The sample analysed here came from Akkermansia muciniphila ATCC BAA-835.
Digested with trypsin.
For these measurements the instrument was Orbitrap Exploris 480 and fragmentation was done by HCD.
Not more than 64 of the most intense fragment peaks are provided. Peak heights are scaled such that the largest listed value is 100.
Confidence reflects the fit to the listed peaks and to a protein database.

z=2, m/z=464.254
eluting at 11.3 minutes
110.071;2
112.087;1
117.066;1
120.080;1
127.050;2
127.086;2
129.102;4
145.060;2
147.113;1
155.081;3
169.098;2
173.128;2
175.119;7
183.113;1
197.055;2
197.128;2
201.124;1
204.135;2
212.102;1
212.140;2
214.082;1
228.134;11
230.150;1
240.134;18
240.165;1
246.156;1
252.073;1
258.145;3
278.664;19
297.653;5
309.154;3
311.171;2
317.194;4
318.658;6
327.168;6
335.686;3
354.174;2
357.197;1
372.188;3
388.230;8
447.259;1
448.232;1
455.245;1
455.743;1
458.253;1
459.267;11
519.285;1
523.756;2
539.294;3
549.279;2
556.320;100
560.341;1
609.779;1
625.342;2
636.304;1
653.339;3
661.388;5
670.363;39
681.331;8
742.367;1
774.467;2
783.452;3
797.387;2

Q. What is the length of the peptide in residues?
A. Its length is 10 residues.

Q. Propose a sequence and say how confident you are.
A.
  GSINPAAAAR [secure]

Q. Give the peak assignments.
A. R-NH3 immonium (112.087), a2 (117.066), b2-H2O (127.050), b2 (145.060), int(PA) (169.098), int(SI-CO) (173.128), y1 (175.119), int(SI-H2O) (183.113), int(SI) (201.124), int(NP) (212.102), int(IN) (228.134), a3 (230.150), b3-H2O (240.134), y2 (246.156), b3 (258.145), y6²⁺ (278.664), int(PAAA) (311.171), y3 (317.194), y7-NH3²⁺ (327.168), y7²⁺ (335.686), b4-H2O (354.174), b4 (372.188), y4 (388.230), prec-H2O²⁺ (455.245), prec-NH3²⁺ (455.743), y5 (459.267), y6-NH3 (539.294), y6 (556.320), y7-NH3 (653.339), y7 (670.363), y8 (783.452)
Probable co-eluting peptide: GPITLDGKK (2+, m/z 464.78): y1 (147.113), b2 (155.081), y4 (447.259), y5 (560.341), y6 (661.388), y7 (774.467)